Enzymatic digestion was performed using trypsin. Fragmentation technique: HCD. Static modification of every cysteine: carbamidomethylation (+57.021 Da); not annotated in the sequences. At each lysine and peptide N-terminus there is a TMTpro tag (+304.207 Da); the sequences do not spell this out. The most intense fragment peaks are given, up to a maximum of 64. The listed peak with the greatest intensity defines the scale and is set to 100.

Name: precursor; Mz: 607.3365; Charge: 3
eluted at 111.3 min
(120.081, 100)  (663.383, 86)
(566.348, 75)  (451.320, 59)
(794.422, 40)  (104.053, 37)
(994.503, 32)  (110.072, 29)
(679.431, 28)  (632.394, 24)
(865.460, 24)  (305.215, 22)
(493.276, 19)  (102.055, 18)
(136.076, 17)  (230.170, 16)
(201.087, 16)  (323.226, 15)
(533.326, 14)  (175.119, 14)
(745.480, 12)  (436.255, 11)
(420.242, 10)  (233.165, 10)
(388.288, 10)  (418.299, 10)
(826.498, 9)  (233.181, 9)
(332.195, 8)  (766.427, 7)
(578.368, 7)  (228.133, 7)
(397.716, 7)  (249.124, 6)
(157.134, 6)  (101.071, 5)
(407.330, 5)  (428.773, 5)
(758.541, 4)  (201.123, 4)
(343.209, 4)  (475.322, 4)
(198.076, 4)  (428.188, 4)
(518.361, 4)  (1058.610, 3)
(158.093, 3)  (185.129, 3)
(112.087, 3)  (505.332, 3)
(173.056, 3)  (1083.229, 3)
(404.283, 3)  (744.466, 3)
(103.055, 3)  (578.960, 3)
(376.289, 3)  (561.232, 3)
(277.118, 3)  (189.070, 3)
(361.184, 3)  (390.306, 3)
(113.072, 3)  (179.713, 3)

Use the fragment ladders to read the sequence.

Precursor m/z = 607.3365, charge = 3+, neutral mass = 1818.988 Da.

y fragments, read from the C-terminus, starting with one water and one proton (19.018):
y1 451.320: +432.302 = K(+304.21)
y2 566.348: +115.028 = D
y3 679.431: +113.083 = L/I
y4 826.498: +147.067 = F
Remaining mass between the last y ion and MH+: 993.50 = an unresolved gap

Reading the b ions from the N-terminus, with a proton (1.007) as the start:
b1 436.255: +435.248 = M with the terminal +304.21
b2 493.276: +57.021 = G
b4 663.383: +170.107 = possibly A + V, or G + L/I (order not shown)
b5 794.422: +131.039 = M
b6 865.460: +71.038 = A
b7 994.503: +129.043 = E

Reading, N- to C-terminus: MG<gap 170.107>MAEFLDK (unresolved stretches are given as masses). Read L as L or I.

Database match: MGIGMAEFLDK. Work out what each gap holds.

The gap of 170.107 is IG, calculated 170.106.
Its calculated mass is 1818.987 Da, and the precursor gives 1818.988.

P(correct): 0.99
Ion assignments:
120.081  imm(F)
663.383  b4
566.348  y2
451.320  y1
794.422  b5
104.053  imm(M)
994.503  b7
679.431  y3
865.460  b6
305.215  cleaved tag
493.276  b2
102.055  imm(E)
201.087  internal AE
436.255  b1
826.498  y4
766.427  a5
578.368  a3
228.133  internal GIG
249.124  internal EF-CO
277.118  internal EF
189.070  internal GM